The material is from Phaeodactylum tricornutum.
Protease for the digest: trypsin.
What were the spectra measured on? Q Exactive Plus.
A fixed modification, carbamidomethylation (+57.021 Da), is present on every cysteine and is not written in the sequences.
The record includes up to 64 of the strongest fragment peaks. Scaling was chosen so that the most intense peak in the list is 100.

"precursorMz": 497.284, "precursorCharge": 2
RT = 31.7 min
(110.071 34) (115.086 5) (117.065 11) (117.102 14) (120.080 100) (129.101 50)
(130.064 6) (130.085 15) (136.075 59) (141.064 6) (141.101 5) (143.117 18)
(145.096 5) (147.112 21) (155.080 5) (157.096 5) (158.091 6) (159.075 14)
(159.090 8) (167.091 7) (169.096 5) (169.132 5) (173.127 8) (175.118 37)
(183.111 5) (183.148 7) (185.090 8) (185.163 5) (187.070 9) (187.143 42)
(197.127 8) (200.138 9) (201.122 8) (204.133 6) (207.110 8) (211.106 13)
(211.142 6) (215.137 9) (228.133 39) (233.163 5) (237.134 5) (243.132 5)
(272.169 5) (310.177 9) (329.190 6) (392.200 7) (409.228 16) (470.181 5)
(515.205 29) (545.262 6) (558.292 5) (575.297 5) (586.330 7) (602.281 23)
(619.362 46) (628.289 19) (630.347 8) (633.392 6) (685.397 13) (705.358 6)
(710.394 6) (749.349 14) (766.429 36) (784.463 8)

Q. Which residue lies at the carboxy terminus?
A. Arginine, i.e. R.

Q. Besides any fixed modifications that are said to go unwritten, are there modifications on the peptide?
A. No, there is none to report.

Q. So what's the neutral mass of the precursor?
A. Computed: 992.553 Da. Method: (m/z − 1.00728) × 2.

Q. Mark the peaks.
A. 175.12 [y1] | 409.23 [y3] | 619.36 [y5] | 766.43 [y6] | 228.13 [b2] | 158.09 [y1-NH3] | 392.20 [y3-NH3] | 211.11 [b2-NH3] | 200.14 [a2] | 110.07 [imm(H)] | 120.08 [imm(F)]

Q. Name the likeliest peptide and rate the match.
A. VQFPLPHR
ID confidence: strong

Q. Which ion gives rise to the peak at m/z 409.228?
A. The ion y3 accounts for m/z 409.228: the last 3 residues (PHR), charge 1+.

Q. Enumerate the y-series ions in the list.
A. y1, y3, y5 and y6.